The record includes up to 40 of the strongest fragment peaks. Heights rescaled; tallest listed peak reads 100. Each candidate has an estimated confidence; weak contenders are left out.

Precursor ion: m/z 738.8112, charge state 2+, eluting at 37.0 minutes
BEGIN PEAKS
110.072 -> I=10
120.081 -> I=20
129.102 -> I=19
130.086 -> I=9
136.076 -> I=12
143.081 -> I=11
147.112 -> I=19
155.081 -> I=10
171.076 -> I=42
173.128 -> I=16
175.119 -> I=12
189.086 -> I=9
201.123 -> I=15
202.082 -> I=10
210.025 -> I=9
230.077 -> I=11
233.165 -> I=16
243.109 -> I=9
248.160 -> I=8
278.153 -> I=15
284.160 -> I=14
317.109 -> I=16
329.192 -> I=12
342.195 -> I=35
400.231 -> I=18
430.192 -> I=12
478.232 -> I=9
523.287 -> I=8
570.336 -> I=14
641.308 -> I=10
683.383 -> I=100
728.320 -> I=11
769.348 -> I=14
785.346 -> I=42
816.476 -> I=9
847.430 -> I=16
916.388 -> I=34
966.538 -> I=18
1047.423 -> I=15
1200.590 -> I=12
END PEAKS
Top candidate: LSNDMMGSYAEMK
Probability: 99%
Mods: none; Elemental formula: C60H97N15O22S3; Calculated mass: 1475.6095 Da; Intensity explained: 35%; Observed mass: 1475.608 Da; Residues the ladder does not order: L1-S2, N3-D4, S8-Y9, A10-E11
Ions assigned: 129.102 y1-H2O; 130.086 y1-NH3; 136.076 Imm-Y; 147.112 y1; 173.128 a2; 201.123 b2; 278.153 y2; 317.109 int SND; 430.192 b4; 478.232 y4; 728.320 y6; 785.346 y7; 916.388 y8; 1047.423 y9

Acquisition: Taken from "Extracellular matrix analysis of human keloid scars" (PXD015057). The material is from Homo sapiens. Experimental condition: material: dermis (de-epithelialized skin); extract: 0.5 M sodium chloride (loosely bound ECM fraction). The digestion used trypsin. MS used: Q Exactive.